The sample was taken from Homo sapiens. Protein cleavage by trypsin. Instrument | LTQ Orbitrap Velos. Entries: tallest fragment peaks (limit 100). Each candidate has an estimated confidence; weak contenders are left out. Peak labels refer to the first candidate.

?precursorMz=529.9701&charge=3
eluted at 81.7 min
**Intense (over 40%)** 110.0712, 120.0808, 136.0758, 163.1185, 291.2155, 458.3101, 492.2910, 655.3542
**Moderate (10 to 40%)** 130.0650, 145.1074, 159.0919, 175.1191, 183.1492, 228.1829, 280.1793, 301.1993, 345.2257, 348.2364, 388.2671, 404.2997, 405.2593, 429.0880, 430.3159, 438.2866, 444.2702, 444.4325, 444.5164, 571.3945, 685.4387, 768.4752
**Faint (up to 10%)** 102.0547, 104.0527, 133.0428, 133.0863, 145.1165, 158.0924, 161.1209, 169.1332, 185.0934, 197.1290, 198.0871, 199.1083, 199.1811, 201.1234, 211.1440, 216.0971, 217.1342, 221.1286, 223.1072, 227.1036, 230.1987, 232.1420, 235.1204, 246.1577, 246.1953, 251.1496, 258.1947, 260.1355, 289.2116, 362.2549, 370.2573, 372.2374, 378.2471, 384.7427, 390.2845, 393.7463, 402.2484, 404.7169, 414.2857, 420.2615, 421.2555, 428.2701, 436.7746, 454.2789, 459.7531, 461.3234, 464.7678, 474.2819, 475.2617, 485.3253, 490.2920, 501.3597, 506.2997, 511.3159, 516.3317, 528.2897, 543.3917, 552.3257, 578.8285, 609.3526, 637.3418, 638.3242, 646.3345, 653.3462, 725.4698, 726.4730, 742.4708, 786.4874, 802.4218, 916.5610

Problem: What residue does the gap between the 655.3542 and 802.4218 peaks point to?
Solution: A residue mass of 147.0684, that of phenylalanine (F), matches the observed gap of 147.0676.

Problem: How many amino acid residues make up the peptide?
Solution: A total of 11 residues.

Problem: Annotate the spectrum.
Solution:
291.2155  y_1
405.2593  y_2
492.2910  y_3
655.3542  y_4
802.4218  y_5
232.1420  b_1
345.2257  b_2
458.3101  b_3
571.3945  b_4
685.4387  b_5
786.4874  b_6
474.2819  y_3-H2O
475.2617  y_3-NH3
637.3418  y_4-H2O
638.3242  y_4-NH3
768.4752  b_6-H2O
430.3159  a_3
198.0871  internal-NT-H2O
216.0971  internal-NT
120.0808  F immonium
136.0758  Y immonium

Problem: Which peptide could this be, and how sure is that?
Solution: (+144.10)-SLIINTFYSNK(+144.10), 0.99

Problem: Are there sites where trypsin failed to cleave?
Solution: No missed cleavages.

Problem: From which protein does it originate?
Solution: Heat shock protein HSP 90-alpha A2 (HSP90AA2P, Q14568), residues 31 to 41 (not unique: other genes encoding it, 4).

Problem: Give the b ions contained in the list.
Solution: b1, b2, b3, b4, b5 and b6.

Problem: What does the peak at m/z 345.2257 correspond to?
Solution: The m/z 345.2257 peak is b_2, meaning the first 2 residues (SL), charge 1+.